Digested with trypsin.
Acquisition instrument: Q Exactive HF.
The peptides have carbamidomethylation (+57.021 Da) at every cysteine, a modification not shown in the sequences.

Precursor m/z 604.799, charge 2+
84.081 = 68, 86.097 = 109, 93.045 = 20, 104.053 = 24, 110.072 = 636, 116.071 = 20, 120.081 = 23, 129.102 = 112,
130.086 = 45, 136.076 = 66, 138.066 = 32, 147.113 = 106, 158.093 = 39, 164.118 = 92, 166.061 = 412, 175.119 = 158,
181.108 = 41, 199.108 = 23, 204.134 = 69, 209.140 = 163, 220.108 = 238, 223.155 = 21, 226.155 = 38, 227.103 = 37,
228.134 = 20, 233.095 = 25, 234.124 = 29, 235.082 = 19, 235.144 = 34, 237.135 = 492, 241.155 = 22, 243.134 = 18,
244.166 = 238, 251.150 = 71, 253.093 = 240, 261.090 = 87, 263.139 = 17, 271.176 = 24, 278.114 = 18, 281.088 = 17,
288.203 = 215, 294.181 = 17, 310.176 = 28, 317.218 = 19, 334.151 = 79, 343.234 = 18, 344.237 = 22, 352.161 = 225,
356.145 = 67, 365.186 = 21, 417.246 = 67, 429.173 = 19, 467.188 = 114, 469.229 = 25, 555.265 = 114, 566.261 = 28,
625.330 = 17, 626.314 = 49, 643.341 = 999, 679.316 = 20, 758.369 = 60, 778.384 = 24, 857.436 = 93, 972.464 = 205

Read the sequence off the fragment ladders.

Neutral mass 1207.583 Da (precursor m/z 604.799, 2+).

Series: y; read from: C-terminus; start: water plus a proton (19.018):
y1 175.119: +156.101 = R
y2 288.203: +113.084 = L/I
y3 417.246: +129.043 = E
y5 643.341: +226.095 = a gap, perhaps E + P
y6 758.369: +115.028 = D
y7 857.436: +99.067 = V
y8 972.464: +115.028 = D
From: last y ion; to: whole peptide (MH+); difference: 236.13 = a gap, perhaps H + V

b ladder, read from the N-terminal end, beginning with a proton (1.007):
b2 237.135: +236.128 = a gap, perhaps H + V
b3 352.161: +115.026 = D
b5 566.261: +214.100 = a gap, perhaps D + V

Combined: {236.128}DVD{226.095}ELR. These steps give only the mass of each gap. L stands for leucine or isoleucine, which have the same mass.

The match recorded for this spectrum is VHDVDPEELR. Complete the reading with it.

VH weighs 236.127, for the gap of 236.128.
PE weighs 226.095, for the gap of 226.095.
Calculated mass 1207.583 Da; observed 1207.583 Da.

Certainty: very high, 99%
Explained peaks: y1 at 175.119; y2 at 288.203; y3 at 417.246; y5 at 643.341; y6 at 758.369; y7 at 857.436; y8 at 972.464; y9++ at 555.265; b2 at 237.135; b3 at 352.161; b5 at 566.261; y1-NH3 at 158.093; y2-NH3 at 271.176; y5-H2O at 625.330; y5-NH3 at 626.314; b3-H2O at 334.151; a2 at 209.140; internal PE-CO at 199.108; internal PE at 227.103; internal EL at 243.134; internal HD at 253.093; internal PEE at 356.145; internal HDVD at 467.188; internal PEEL at 469.229; imm L/I at 86.097; imm H at 110.072